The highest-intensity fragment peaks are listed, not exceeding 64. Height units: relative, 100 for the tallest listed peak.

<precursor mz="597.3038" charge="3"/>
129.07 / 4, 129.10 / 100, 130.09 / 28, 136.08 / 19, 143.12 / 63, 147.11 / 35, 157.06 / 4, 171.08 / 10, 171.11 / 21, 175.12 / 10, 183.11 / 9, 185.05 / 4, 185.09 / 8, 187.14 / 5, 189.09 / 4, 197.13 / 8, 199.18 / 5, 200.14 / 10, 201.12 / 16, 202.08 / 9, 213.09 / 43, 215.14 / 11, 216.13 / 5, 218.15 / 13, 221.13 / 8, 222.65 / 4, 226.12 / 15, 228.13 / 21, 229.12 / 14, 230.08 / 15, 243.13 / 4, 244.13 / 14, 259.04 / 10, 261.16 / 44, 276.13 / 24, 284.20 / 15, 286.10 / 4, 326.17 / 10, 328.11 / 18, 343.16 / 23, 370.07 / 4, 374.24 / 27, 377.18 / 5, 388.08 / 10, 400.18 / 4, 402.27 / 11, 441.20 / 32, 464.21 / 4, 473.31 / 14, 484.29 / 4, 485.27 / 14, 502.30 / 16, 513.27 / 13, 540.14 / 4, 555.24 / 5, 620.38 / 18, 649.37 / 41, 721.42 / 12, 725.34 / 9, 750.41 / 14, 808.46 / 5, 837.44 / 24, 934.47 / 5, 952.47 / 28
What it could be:
1. GLINDPDIDSTFQINK (firm)
Modifications: none | Chemical formula: C78H124N20O28 | Precursor error: +0.1 ppm
What each peak is:
- 129.10: y1-18
- 130.09: y1-17
- 143.12: a2
- 147.11: y1
- 171.08: ST-18 internal
- 171.11: b2
- 185.09: DP-28 internal
- 189.09: ST internal
- 200.14: IN-28 internal
- 201.12: DI-28 internal
- 202.08: ND-28 internal
- 213.09: DP internal
- 228.13: IN internal
- 229.12: DI internal
- 230.08: ND internal
- 244.13: y2-17
- 261.16: y2
- 276.13: FQ internal
- 284.20: b3
- 326.17: PDI internal
- 328.11: DPD internal
- 343.16: IND internal
- 374.24: y3
- 377.18: TFQ internal
- 441.20: DPDI internal
- 484.29: y4-18
- 485.27: y4-17
- 502.30: y4
- 513.27: b5
- 649.37: y5
- 725.34: b7
- 750.41: y6
- 837.44: y7
- 934.47: y8-18
- 952.47: y8

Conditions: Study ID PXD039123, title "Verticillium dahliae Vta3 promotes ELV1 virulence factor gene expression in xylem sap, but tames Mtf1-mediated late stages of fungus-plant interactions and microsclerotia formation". The biological source of the sample is Verticillium dahliae JR2. The study examines how the transcription factor Vta3 of the tomato wilt fungus Verticillium dahliae controls virulence genes and the regulator Mtf1. For proteomics, GFP-Trap pull-downs from the wild type, a free-GFP strain and a Vta3-GFP strain tested whether Mtf1 co-purifies with Vta3. Sample details: strain: JR2; material: mycelium; medium: potato dextrose medium; time: 5 days growth; extract: GFP-Trap pull-down eluate. The peptides result from digestion with trypsin. Run on Q Exactive HF. The peak lists were processed by MaxQuant, which moves fragments of known charge to their 1+ m/z.